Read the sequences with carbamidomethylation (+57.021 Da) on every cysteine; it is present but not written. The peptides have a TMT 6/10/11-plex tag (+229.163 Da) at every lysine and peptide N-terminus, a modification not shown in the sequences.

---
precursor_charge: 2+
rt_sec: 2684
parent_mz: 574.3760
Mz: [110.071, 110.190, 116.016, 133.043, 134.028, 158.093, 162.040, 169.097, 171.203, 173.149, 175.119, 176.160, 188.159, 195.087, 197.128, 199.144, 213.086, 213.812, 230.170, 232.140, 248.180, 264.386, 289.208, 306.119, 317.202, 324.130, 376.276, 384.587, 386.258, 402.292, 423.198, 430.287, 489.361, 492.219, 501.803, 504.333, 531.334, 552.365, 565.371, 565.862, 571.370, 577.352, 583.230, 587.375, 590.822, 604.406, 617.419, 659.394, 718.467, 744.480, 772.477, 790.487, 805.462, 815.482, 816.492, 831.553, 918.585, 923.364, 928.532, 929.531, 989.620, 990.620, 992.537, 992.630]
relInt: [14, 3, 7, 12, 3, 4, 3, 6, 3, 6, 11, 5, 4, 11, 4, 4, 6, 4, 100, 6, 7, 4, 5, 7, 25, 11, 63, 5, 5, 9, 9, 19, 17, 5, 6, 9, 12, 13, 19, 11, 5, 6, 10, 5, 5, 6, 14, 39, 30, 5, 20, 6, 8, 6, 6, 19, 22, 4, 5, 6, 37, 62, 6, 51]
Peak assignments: tag ion (230.170) | a1 (289.208) | b1 (317.202) | y1 (376.276) | a2 (402.292) | b2 (430.287) | y2 (489.361) | prec-H2O²⁺ (565.371) | prec-NH3²⁺ (565.862) | b5 (659.394) | y5 (718.467) | a6 (744.480) | b6 (772.477) | y6 (831.553)
Hits:
  SLGATLK: uncertain, 60%

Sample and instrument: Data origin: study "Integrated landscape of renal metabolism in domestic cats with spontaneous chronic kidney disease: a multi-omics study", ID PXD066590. The origin of the sample is Felis catus. Recorded for this sample: material: kidney cortex. The proteins had been digested by trypsin. Instrument of acquisition: Orbitrap Fusion Lumos.